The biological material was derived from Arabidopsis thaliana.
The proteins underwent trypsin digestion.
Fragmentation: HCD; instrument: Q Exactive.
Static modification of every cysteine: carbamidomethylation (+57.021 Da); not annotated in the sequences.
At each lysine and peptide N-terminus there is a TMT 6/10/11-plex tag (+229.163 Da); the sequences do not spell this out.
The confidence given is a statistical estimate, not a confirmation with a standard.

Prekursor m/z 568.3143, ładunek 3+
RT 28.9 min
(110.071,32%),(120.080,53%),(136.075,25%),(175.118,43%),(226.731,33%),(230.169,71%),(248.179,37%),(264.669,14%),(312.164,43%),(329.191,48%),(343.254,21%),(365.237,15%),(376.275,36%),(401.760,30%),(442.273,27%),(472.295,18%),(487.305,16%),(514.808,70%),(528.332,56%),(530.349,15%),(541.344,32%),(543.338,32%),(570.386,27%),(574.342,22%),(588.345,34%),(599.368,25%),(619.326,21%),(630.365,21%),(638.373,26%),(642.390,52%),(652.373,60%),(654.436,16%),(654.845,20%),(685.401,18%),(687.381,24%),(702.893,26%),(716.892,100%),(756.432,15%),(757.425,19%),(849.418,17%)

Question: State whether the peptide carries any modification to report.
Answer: None to report.

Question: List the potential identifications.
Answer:
  LEASGCTLTVLPGR [very strong]

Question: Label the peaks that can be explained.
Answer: 175.118 is y(1); 230.169 is intact tag; 312.164 is y(3)-NH3; 329.191 is y(3); 343.254 is b(1); 442.273 is y(4); 472.295 is b(2); 541.344 is y(5); 543.338 is b(3); 630.365 is b(4); 642.390 is y(6); 687.381 is b(5)

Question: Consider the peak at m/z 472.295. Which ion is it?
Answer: The annotation at m/z 472.295 is b(2), which stands for the first 2 residues (LE), charge 1+.

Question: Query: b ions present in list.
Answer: b1, b2, b3, b4 and b5.

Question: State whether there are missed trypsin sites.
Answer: None present.